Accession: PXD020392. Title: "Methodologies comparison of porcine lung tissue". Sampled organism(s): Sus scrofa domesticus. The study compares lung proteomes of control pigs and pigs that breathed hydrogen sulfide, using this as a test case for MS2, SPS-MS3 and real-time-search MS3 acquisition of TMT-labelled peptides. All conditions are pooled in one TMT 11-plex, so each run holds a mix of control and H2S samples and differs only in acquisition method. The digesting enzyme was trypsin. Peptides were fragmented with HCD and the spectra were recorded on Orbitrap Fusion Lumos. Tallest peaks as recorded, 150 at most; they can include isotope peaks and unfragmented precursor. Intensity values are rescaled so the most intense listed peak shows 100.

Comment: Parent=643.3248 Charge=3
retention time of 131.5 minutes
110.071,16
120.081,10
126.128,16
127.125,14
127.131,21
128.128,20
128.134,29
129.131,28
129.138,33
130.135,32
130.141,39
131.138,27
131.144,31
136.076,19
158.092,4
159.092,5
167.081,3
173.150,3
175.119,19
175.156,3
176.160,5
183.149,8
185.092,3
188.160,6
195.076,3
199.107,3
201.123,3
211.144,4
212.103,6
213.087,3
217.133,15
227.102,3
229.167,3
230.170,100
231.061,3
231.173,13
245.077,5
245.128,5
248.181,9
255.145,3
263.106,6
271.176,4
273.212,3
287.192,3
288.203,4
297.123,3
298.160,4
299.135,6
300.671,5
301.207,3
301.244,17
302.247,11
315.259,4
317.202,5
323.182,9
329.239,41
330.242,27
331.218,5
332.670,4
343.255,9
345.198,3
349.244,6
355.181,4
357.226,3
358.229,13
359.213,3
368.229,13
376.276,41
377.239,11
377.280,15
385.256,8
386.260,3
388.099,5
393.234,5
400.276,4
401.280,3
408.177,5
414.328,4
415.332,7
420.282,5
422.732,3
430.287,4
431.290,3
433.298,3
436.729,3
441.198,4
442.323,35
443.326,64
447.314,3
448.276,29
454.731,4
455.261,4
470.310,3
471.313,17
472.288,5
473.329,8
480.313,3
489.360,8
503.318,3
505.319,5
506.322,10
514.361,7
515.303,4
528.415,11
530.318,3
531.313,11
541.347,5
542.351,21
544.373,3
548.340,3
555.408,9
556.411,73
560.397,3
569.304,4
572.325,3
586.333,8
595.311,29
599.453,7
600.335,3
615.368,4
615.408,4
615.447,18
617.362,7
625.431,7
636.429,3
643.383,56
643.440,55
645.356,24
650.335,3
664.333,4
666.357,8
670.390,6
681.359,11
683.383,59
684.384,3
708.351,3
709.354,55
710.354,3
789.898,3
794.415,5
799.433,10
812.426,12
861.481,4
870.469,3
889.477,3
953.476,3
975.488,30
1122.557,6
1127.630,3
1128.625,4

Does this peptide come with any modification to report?
Yes, the peptide bears a TMT 6/10/11-plex tag on the N-terminus and oxidation on M3.

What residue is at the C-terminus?
R (arginine).

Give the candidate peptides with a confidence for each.
(tmt)-FAM(ox)NPFYEPNSPIR
Confidence in the match: 0.99
Also possible: none

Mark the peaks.
175.119 [y1] | 288.203 [y2] | 385.256 [y3] | 472.288 [y4] | 586.333 [y5] | 683.383 [y6] | 812.426 [y7] | 975.488 [y8] | 1122.557 [y9] | 377.239 [b1] | 448.276 [b2] | 595.311 [b3] | 709.354 [b4] | 953.476 [b6] | 158.092 [y1-NH3] | 271.176 [y2-NH3] | 368.229 [y3-NH3] | 455.261 [y4-NH3] | 569.304 [y5-NH3] | 666.357 [y6-NH3] | 794.415 [y7-H2O] | 531.313 [b3-CH4SO] | 645.356 [b4-CH4SO] | 889.477 [b6-CH4SO] | 349.244 [a1] | 420.282 [a2] | 681.359 [a4] | 299.135 [int PNS] | 120.081 [F immonium] | 136.076 [Y immonium] | 230.170 [cleaved tag] | 126.128 [reporter] | 127.125 [reporter] | 127.131 [reporter] | 128.128 [reporter] | 128.134 [reporter] | 129.131 [reporter] | 129.138 [reporter] | 130.135 [reporter] | 130.141 [reporter] | 131.138 [reporter] | 131.144 [reporter] | 231.173 [cleaved tag isotope] | 386.260 [y3 isotope] | 684.384 [y6 isotope] | 710.354 [b4 isotope]

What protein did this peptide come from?
Trafficking protein particle complex subunit 2 (TRAPPC2, F1SRI0), residues 109 to 122.

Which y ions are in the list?
y1, y2, y3, y4, y5, y6, y7, y8 and y9.

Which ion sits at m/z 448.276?
m/z 448.276 represents b2, namely the first 2 residues (FA), charge 1+.

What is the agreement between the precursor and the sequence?
Against the calculated m/z of 643.3240, the error is +1.3 ppm.